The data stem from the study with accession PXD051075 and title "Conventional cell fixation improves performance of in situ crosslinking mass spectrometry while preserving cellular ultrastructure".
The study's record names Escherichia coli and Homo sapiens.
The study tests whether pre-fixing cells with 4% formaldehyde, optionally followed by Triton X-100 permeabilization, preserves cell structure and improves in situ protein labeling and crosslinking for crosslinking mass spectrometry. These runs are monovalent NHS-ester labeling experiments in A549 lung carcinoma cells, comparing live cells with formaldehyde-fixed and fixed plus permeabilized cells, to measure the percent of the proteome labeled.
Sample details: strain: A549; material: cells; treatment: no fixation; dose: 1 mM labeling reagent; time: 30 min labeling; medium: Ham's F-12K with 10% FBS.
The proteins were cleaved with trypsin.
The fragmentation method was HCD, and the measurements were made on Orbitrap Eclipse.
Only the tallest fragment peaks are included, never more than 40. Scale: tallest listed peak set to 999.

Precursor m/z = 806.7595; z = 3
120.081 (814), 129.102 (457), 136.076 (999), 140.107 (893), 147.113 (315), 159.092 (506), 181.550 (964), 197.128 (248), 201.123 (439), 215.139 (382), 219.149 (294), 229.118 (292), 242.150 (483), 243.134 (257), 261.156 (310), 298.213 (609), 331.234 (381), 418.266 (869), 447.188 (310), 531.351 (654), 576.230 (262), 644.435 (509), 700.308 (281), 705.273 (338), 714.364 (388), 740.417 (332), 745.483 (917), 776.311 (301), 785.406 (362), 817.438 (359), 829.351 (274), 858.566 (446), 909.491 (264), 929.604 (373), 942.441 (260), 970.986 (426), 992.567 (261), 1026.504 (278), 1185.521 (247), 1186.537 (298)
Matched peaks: 147.113 y1 +K, 331.234 y2 +K[Propionyl], 418.266 y3 +S, 531.351 y4 +L, 644.435 y5 +I, 745.483 y6 +T, 858.566 y7 +L, 929.604 y8 +A, 817.438 y14^2, 909.491 y16^2 +IA, 229.118 b2 +EV, 714.364 b7, 785.406 b8 +A, 129.102 y1-H2O, 201.123 a2, 197.128 internal LT-H2O, 215.139 internal LT, 298.213 internal IIA, 447.188 internal PGYE, 576.230 internal PGYEE, 705.273 internal PGYEEE, 136.076 immonium Y
Best match: EVSDGIIAPGYEEEALTILSK[Propionyl]K
Certainty: good, 90%
Mods: propionylation on K21
Molecular formula: C108H176N24O38
Share of listed intensity explained: 58%
Cleavages seen: 12 of 21
Source protein: Bifunctional purine biosynthesis protein ATIC (ATIC, P31939)
Location: 336-357
Species: Homo sapiens
Residues the ladder does not order: E1-V2, S3-I6, P9-E14